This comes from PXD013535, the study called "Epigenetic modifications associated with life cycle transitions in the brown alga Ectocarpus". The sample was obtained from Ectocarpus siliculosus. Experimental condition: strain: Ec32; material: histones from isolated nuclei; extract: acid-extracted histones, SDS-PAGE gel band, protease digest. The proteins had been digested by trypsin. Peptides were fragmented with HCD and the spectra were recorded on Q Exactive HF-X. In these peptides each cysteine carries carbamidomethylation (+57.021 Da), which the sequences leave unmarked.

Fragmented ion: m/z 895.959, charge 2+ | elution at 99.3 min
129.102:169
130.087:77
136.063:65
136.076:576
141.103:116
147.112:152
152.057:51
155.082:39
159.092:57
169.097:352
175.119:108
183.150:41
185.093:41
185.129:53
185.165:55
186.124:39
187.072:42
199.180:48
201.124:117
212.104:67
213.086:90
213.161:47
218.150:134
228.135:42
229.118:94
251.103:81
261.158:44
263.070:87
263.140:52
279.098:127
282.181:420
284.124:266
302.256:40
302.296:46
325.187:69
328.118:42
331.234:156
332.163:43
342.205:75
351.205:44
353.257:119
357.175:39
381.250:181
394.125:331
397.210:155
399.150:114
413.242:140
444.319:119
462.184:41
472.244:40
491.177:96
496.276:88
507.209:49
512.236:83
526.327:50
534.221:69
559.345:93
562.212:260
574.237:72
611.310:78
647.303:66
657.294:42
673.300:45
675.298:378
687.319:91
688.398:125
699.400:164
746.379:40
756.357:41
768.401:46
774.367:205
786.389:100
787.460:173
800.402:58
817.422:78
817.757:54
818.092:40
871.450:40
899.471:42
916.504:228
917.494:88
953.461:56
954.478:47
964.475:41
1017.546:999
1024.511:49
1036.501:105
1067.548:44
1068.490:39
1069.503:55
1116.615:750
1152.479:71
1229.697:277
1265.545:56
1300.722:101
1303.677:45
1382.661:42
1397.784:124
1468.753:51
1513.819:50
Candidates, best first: {"YDDPALVTEVEDILAK": "confident, 99%"}
Modifications: none; Explained intensity: 71%; Bonds covered: 13 of 15; Source protein: Phospho-2-dehydro-3-deoxyheptonate aldolase (Esi_0145_0051, D8LFA5); Organism: Ectocarpus siliculosus; Stretches of unproven order: Y1-D2, V10-E11
Peak assignments: {"129.102": "y1-18", "130.087": "y1-17", "136.076": "Imm-Y", "141.103": "PA-28 internal", "147.112": "y1", "169.097": "PA internal", "185.093": "DP-28 internal", "185.129": "AL internal", "185.165": "LV-28 internal", "201.124": "y2-17", "213.086": "DP internal", "213.161": "LV internal", "218.150": "y2", "229.118": "EV internal", "251.103": "a2", "279.098": "b2", "282.181": "PAL internal", "284.124": "DPA internal", "331.234": "y3", "342.205": "DIL internal", "381.250": "PALV internal", "394.125": "b3", "397.210": "DPAL internal", "399.150": "DDPA internal", "413.242": "DILA internal", "444.319": "y4", "491.177": "b4", "534.221": "a5", "559.345": "y5", "562.212": "b5", "647.303": "a6", "657.294": "b6-18", "675.298": "b6", "699.400": "y13^2", "756.357": "b7-18", "774.367": "b7", "787.460": "y7", "899.471": "y8-17", "916.504": "y8", "1017.546": "y9", "1116.615": "y10", "1229.697": "y11", "1397.784": "y13"}